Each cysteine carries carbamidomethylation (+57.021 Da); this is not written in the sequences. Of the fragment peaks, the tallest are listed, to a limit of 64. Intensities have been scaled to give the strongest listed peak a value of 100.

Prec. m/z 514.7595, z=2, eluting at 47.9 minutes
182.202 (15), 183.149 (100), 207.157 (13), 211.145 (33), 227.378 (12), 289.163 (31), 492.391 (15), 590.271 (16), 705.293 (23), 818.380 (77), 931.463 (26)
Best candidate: PIIDWDNR, probability 0.99
Modifications: none
Calculated monoisotopic mass: 1027.5087 Da
Mass error: -4.1 ppm
Share of listed intensity explained: 85%
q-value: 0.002
Species: Escherichia coli
Measured neutral mass: 1027.504 Da
Residues whose order the peaks leave open: W5-D6, N7-R8
Identified fragments:
- 289.16: y2+
- 590.27: y4+
- 705.29: y5+
- 818.38: y6+
- 931.46: y7+
- 211.15: b2+
- 183.15: a2+

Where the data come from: The study's record names Escherichia coli and Saccharomyces cerevisiae. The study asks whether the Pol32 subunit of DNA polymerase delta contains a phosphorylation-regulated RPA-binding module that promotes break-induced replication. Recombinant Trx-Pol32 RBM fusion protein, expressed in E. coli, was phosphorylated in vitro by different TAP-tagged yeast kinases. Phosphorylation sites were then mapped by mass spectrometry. Sample conditions: material: recombinant Trx-Pol32 RBM (aa 248-264) fusion protein expressed in E. coli; treatment: in vitro kinase reaction with TAP-tagged Rim11. Proteins were digested with trypsin. MS instrument: Orbitrap Exploris 480 | fragmentation: HCD.